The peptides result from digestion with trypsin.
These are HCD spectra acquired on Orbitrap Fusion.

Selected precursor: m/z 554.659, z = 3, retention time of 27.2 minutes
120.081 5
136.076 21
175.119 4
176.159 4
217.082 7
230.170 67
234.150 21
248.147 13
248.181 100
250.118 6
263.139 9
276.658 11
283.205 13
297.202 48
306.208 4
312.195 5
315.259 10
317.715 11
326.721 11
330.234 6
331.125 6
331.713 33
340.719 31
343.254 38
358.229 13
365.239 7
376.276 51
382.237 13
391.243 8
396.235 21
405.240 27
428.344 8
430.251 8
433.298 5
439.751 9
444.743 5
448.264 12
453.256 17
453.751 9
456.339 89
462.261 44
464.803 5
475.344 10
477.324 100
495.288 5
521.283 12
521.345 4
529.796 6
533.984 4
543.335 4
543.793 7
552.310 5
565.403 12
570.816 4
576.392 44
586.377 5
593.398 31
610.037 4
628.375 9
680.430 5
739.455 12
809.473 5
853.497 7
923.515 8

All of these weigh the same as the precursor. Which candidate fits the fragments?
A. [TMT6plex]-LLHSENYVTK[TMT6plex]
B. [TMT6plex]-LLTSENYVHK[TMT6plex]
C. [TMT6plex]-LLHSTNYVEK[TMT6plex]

[TMT6plex]-LLHSENYVTK[TMT6plex], listed as A.

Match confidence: 99%
Annotation: 477.32 -> y2 | 456.34 -> b2 | 230.17 -> intact tag | 376.28 -> y1 | 297.20 -> b3++ | 576.39 -> y3 | 462.26 -> b6++ | 343.25 -> b1 | 331.71 -> b4-H2O++ | 340.72 -> b4++ | 593.40 -> b3 | 405.24 -> b5++ | 396.24 -> b5-H2O++ | 136.08 -> immonium Y | 453.26 -> b6-H2O++ | 739.46 -> y4 | 565.40 -> a3 | 315.26 -> a1 | 453.75 -> b6-NH3++ | 263.14 -> int. YV | 428.34 -> a2 | 923.52 -> b6 | 543.79 -> b7++ | 853.50 -> y5 | 217.08 -> int. SE | 331.13 -> int. SEN | 680.43 -> b4 | 809.47 -> b5